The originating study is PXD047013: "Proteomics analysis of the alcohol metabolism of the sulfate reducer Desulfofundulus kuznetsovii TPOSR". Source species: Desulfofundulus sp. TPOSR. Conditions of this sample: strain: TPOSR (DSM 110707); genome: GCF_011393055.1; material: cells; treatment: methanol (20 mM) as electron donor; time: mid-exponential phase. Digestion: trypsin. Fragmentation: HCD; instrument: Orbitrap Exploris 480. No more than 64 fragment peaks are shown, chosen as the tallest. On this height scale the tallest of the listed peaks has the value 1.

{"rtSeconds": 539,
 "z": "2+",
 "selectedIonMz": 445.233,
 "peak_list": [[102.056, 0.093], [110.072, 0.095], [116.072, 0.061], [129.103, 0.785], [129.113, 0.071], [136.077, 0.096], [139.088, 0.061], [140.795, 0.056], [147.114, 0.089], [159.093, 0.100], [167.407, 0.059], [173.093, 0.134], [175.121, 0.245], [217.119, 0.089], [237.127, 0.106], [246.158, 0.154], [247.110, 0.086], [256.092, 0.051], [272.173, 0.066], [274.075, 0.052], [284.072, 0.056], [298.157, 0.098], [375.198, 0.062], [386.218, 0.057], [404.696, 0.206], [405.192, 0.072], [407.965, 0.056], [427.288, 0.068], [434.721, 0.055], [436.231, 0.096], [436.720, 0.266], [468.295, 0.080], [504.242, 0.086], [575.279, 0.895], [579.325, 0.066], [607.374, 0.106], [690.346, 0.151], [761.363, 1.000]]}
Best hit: KWAEEAR
Conf.: 99%
Competing matches: -
Monoisotopic mass: 888.4454 Da; Backbone bonds with an ion: 6 of 6; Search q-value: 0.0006; Protein: ATP-binding protein (SAMN02745219_01082, A0A1M6E0A6); Protein positions: 286-292; Observed mass: 888.451 Da; Residues the ladder does not order: none
Annotated peaks: 761.363: y_6, 575.279: y_5, 436.720: p-NH3^2, 175.121: y_1, 246.158: y_2, 159.093: W immonium, 298.157: b_2-NH3, 436.231: p-H2O^2, 102.056: E immonium, 504.242: y_4, 129.113: R immonium, 375.198: y_3, 386.218: b_3